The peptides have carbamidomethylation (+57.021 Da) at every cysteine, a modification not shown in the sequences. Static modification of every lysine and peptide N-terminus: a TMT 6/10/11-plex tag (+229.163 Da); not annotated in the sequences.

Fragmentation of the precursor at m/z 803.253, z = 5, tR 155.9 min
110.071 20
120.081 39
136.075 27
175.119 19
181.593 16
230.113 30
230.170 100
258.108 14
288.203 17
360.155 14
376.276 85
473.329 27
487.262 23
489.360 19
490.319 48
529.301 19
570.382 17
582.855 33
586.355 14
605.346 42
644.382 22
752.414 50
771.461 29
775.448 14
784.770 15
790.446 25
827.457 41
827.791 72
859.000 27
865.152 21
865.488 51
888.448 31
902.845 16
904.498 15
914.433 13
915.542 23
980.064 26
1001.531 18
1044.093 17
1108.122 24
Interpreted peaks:
  376.276 y1
  490.319 y2
  605.346 y3
  752.414 y4
  644.382 b4
  582.855 b6++
  859.000 b11++
  915.542 b12++
  980.064 b13++
  1044.093 b14++
  1108.122 b15++
  784.770 b16+++
  827.457 b17+++
  865.152 b18+++
  902.845 b19+++
  230.113 int(EQ-CO)
  258.108 int(EQ)
  110.071 imm(H)
  120.081 imm(F)
  136.075 imm(Y)
  230.170 tag ion
  827.791 b17+++ iso1
  865.488 b18+++ iso1
Top hit: SIVDYKPNLDLLEQQHQLIQEALIFDNK
Estimated probability: 99%
Matched intensity: 72%; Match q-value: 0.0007

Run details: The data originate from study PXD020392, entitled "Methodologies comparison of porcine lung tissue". The sample was sourced from Sus scrofa domesticus. Experimental condition: material: lung tissue; tmt mix: control and hydrogen sulfide inhalation lung samples; fraction: fraction 4. Proteins were digested with trypsin. The measurements used Orbitrap Fusion Lumos as the mass spectrometer and HCD for fragmentation.